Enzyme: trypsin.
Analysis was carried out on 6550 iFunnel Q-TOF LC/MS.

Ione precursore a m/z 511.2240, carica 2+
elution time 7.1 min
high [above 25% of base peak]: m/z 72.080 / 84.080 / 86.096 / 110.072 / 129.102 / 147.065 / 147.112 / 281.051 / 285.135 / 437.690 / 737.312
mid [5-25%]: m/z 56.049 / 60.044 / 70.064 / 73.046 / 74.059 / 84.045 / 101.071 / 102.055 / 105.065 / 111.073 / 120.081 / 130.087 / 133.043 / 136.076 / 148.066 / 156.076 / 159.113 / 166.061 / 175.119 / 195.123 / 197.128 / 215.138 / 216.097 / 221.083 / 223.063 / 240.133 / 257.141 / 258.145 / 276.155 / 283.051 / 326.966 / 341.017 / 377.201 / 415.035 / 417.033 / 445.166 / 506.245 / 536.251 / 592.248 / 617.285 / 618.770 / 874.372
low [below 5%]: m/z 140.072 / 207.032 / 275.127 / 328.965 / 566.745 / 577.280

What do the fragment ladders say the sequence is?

The precursor m/z of 511.2240 at charge 2+ translates to a neutral mass of 1020.433 Da.

y ions read from the C-terminal end; the starting point is water plus a proton (19.018):
y1 147.112: +128.094 = K
y2 276.155: +129.043 = E
y3 377.201: +101.046 = T
y4 506.245: +129.044 = E
y5 577.280: +71.035 = A
y6 737.312: +160.032 = C(+57.02)
y7 874.372: +137.060 = H
The whole peptide (MH+) lies 147.07 above the last y ion, matching F

For the b series, read from the N-terminus and start from a proton (1.007):
b2 285.135: +284.128 = possibly F + H (order not shown)
b3 445.166: +160.031 = C(+57.02)

Peptide match FHC[Carbamidomethyl]AETEK; calc. mass 1020.433 Da.

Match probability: 99%
Labelled peaks: 129.102 y1-H2O | 84.080 Imm-K-NH3 | 147.112 y1 | 110.072 Imm-H | 437.690 y7^2 | 285.135 b2 | 737.312 y6 | 102.055 Imm-E | 258.145 y2-H2O | 276.155 y2 | 84.045 Imm-E-H2O | 120.081 Imm-F | 130.087 y1-NH3 | 257.141 a2 | 506.245 y4 | 74.059 Imm-T | 874.372 y7 | 445.166 b3 | 377.201 y3 | 133.043 Imm-C(cam) | 577.280 y5